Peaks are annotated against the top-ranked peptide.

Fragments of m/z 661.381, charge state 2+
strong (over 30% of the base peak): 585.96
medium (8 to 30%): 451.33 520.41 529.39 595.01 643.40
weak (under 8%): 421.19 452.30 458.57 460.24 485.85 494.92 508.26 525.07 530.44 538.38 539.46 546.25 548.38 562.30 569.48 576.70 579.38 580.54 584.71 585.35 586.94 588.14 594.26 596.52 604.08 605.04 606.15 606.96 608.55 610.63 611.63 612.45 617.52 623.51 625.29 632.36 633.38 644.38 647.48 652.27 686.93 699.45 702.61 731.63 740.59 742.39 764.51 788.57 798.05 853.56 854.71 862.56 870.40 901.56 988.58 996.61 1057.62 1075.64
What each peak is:
901.56 → b6
988.58 → b7
Candidates, best first:
* (tmtpro)-LAVEALSSLD [fairly confident]
Elemental formula: C52[13C]7H101N11[15N]2O20
Calculated mass: 1320.7461 Da
Share of listed intensity explained: 2%
Cleavages seen: 2 of 9
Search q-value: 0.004
Protein: Creatine kinase B-type (CKB, P12277)
Protein positions: 157-166
Species: Homo sapiens
Residues whose order the peaks leave open: L1-L6, S8-D10

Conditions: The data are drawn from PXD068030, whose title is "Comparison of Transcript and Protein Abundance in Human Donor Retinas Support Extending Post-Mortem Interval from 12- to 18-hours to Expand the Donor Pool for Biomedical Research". Sample: Homo sapiens. Conditions of this sample: material: retina (macular punch inferior to fovea); mixed in multiplex: post-mortem interval 12 h and 18 h, 7 donors; fraction: high pH fraction 22% acetonitrile. Proteolysis: trypsin. Acquired on Orbitrap Eclipse with CID. Fragments were measured at unit resolution, so match them within 0.5 m/z.